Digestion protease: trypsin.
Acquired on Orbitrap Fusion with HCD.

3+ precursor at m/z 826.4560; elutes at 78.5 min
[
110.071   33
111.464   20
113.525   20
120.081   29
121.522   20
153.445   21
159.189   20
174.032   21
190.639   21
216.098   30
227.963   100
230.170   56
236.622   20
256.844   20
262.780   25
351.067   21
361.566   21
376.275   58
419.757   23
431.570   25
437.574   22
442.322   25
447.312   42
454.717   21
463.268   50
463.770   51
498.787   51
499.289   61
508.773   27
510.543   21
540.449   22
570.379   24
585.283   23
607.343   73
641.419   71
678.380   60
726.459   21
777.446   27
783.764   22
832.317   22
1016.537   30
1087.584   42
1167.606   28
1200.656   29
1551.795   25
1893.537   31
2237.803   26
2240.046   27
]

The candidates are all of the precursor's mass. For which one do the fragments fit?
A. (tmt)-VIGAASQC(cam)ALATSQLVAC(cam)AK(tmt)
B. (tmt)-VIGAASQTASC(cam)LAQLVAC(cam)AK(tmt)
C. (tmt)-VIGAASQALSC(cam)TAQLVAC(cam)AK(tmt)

Option A.

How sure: secure, 99%
Fragment matches: 376.28 [y1]; 447.31 [y2]; 607.34 [y3]; 678.38 [y4]; 777.45 [y5]; 442.32 [b2]; 570.38 [b4]; 641.42 [b5]; 1016.54 [b8]; 1087.58 [b9]; 1200.66 [b10]; 230.17 [whole tag]